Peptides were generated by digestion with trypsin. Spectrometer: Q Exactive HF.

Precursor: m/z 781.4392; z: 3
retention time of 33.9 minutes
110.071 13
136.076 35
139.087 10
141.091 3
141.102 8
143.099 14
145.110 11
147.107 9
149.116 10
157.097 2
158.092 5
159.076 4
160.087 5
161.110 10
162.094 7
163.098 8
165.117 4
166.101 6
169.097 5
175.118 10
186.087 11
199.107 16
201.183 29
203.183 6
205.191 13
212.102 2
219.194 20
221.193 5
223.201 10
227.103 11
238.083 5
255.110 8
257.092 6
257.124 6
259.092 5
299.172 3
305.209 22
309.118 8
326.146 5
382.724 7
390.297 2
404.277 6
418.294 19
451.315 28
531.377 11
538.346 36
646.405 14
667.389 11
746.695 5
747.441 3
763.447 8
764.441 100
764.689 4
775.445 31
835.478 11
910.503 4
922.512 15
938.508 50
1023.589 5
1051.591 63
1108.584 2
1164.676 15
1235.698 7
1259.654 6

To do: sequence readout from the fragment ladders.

Precursor (3+) at m/z 781.4392: neutral mass 2341.296 Da.

y series (read from the C-terminus; start 19.018, water plus a proton):
y1 451.315: +432.297 = K(+304.21)
y2 538.346: +87.031 = S
y3 667.389: +129.043 = E
y4 764.441: +97.052 = P
y5 835.478: +71.037 = A
y6 922.512: +87.034 = S
Intact peptide (MH+) less the final y ion: 1419.79 = a stretch of undetermined residues

Start at 1.007 (a proton) and follow the b series from the N-terminus:
b1 418.294: +417.287 = L/I with the terminal +304.21
b2 531.377: +113.083 = L/I
b3 646.405: +115.028 = D
b4 775.445: +129.040 = E
b5 938.508: +163.063 = Y
b6 1051.591: +113.083 = L/I
b7 1164.676: +113.085 = L/I

From b 1164.676, y 922.512 and the neutral mass: 256.12 = maybe Q + Q

Putting the steps together: [iTRAQ8plex]-LLDEYLL{256.12}SAPESK[iTRAQ8plex]. This is not a full sequence. L is written for L/I.

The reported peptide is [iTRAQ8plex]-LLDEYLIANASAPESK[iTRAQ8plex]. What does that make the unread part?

256.12 Da is ANA, whose residues add up to 256.117.
Calculated mass 2341.299 Da; observed 2341.296 Da.

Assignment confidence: 99%
Peak assignments:
451.315 y1
538.346 y2
667.389 y3
764.441 y4
382.724 y4++
835.478 y5
922.512 y6
418.294 b1
531.377 b2
646.405 b3
775.445 b4
938.508 b5
1051.591 b6
1164.676 b7
390.297 a1
141.102 int(AP-CO)
158.092 int(AN-CO)
159.076 int(AS)
169.097 int(AP)
186.087 int(AN)
199.107 int(PE-CO)
227.103 int(PE)
257.124 int(ANA)
299.172 int(IAN)
136.076 Y immonium
305.209 intact tag